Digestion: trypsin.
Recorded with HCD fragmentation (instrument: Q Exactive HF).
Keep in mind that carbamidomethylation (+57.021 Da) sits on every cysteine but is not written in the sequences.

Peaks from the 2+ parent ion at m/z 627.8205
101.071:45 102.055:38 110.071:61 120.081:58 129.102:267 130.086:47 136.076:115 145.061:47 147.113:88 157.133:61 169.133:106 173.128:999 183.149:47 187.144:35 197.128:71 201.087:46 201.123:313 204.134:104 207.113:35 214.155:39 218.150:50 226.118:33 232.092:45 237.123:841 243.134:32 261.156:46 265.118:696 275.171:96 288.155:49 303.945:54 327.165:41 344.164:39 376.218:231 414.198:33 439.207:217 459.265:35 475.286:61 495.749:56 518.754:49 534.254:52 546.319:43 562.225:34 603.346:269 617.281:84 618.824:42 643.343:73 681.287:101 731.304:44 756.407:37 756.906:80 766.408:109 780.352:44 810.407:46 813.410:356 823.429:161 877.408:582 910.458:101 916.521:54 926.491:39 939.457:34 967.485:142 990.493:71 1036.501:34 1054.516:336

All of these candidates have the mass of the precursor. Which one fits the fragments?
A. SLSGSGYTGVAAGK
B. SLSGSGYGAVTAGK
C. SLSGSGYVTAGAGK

It is B, SLSGSGYGAVTAGK. The b and y ions that match come to 11 for A, 15 for B and 11 for C.

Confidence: 0.99
Interpreted peaks: 147.11 [y1]; 204.13 [y2]; 275.17 [y3]; 376.22 [y4]; 475.29 [y5]; 546.32 [y6]; 603.35 [y7]; 766.41 [y8]; 823.43 [y9]; 910.46 [y10]; 967.49 [y11]; 1054.52 [y12]; 201.12 [b2]; 288.16 [b3]; 780.35 [b9]; 129.10 [y1-H2O]; 130.09 [y1-NH3]; 1036.50 [y12-H2O]; 518.75 [y12-H2O 2+]; 327.17 [b4-H2O]; 414.20 [b5-H2O]; 173.13 [a2]; 145.06 [internal SG]; 232.09 [internal SGS]; 136.08 [Y immonium]
Probable co-eluting peptide: TYIPVM[Oxidation]SGENK/2 at m/z 627.80, with 261.16 [y2]; 265.12 [b2]; 534.25 [y5]; 681.29 [y6]; 877.41 [y8]; 990.49 [y9]